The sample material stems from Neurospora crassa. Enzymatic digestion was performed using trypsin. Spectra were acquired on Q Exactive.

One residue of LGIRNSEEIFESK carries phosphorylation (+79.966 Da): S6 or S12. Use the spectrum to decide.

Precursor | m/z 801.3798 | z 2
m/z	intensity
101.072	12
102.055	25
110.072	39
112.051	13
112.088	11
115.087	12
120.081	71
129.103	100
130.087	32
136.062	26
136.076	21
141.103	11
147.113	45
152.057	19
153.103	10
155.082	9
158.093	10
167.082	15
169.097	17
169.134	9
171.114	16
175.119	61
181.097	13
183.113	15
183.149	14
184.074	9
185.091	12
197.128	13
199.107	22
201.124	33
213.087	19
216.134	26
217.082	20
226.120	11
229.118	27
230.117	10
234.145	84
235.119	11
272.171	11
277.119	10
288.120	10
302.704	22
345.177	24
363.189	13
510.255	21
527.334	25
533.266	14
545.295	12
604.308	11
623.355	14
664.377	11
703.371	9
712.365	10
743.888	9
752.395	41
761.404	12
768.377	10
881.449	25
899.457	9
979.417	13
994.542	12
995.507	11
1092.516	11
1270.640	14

A fit to y2 at 234.145, y4 at 510.255 and b8 at 979.417 is obtained with S6 and not with S12. The modification lies on S6, hence LGIRNS(ph)EEIFESK.

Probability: 99%
Identified fragments: 147.113 (y1), 234.145 (y2), 363.189 (y3), 510.255 (y4), 752.395 (y6), 171.114 (b2), 979.417 (b8), 1092.516 (b9), 129.103 (y1-H2O), 130.087 (y1-NH3), 216.134 (y2-H2O), 345.177 (y3-H2O), 153.103 (b2-H2O), 623.355 (b6-H3PO4), 881.449 (b8-H3PO4), 994.542 (b9-H3PO4), 1270.640 (b11-H3PO4), 102.055 (imm E), 112.088 (imm R-NH3), 120.081 (imm F)